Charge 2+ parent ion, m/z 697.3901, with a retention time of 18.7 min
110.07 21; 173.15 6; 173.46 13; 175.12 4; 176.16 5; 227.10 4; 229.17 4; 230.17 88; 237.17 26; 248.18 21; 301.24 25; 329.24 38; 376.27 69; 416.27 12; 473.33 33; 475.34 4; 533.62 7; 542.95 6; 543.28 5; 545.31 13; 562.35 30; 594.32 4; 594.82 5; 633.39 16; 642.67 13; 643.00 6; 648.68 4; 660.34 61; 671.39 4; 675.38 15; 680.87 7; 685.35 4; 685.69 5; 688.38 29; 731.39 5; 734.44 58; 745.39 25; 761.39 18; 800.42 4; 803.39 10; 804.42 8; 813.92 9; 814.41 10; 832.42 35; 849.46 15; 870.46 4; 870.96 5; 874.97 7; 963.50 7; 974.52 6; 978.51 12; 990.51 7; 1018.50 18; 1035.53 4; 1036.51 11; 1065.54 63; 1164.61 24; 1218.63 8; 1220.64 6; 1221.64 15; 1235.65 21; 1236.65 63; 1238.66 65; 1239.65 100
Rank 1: [+229.1629]-VSEDTAWK[+229.1629]
Probability correct: 0.99
Chemical formula: C57[13C]8H102N12[15N]2O19
Bond coverage: 7 of 7
Observed mass: 1392.766 Da
Assignments: 376.27 (y1) | 562.35 (y2) | 633.39 (y3) | 734.44 (y4) | 849.46 (y5) | 978.51 (y6) | 1065.54 (y7) | 329.24 (b1) | 416.27 (b2) | 545.31 (b3) | 660.34 (b4) | 761.39 (b5) | 832.42 (b6) | 1018.50 (b7) | 814.41 (b6-H2O) | 301.24 (a1) | 804.42 (a6) | 990.51 (a7) | 688.38 (precursor-H2O^2+) | 230.17 (cleaved tag)

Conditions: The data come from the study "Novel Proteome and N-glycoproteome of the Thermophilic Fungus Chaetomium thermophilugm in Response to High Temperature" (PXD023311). Origin (species): Thermochaetoides thermophila. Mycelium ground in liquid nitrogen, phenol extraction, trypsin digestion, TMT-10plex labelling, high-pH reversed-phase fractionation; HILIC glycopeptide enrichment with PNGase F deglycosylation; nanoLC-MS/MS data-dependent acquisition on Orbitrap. Recorded for this sample: strain: CGMCC 3.17990; material: mycelium; medium: CCM medium; time: 3 days growth; temperature: 30, 50 and 55 °C mixed in one TMT set; fraction: 13. Digestion of the proteins employed trypsin. Mass spectrometer Q Exactive Plus, fragmentation HCD.